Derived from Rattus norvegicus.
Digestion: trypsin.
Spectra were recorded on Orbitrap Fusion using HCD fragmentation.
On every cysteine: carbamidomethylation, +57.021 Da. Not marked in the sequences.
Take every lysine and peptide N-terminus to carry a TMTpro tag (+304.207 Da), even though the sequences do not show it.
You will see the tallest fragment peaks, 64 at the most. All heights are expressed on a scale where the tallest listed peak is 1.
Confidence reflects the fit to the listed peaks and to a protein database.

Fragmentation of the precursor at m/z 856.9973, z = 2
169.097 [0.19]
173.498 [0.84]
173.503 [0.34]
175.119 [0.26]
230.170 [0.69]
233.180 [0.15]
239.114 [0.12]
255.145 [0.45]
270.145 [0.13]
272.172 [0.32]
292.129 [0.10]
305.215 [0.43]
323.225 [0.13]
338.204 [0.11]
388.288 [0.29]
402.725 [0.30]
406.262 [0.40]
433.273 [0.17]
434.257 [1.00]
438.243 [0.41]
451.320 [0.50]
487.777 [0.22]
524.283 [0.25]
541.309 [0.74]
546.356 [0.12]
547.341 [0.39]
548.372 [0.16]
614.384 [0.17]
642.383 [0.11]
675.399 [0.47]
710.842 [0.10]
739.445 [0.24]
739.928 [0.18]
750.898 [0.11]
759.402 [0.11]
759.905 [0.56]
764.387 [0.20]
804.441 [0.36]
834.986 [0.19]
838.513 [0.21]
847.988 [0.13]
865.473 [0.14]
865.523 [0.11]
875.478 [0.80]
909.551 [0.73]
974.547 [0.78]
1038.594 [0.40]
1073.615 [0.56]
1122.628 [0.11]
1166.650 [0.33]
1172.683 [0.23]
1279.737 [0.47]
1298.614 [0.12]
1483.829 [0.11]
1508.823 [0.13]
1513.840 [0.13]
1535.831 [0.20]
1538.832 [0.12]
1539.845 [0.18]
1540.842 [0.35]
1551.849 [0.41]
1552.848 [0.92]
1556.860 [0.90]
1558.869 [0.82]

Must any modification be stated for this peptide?
None.

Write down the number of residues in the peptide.
It contains 13 residues.

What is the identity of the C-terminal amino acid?
Arginine (R).

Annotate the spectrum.
int PA (169.097), y1+ (175.119), y2-NH3+ (255.145), int PAT (270.145), y2+ (272.172), cleaved tag (305.215), a1+ (406.262), b1+ (434.257), y5-NH3+ (524.283), y5+ (541.309), b2+ (547.341), b3+ (675.399), y7+ (739.445), b4+ (804.441), y8+ (838.513), precursor-H2O++ (847.988), b5+ (875.478), y9+ (909.551), b6+ (974.547), y10+ (1038.594), b7+ (1073.615), y11+ (1166.650), b8+ (1172.683), y12+ (1279.737)

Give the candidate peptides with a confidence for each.
* ELQEAVVVPATPR | 99%

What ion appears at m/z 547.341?
The peak at m/z 547.341 is b2+: the first 2 residues (EL), charge 1+.

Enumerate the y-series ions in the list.
y1, y2, y5, y7, y8, y9, y10, y11 and y12.

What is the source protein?
Spen family transcriptional repressor (Spen, F1M816), residues 2045 to 2057.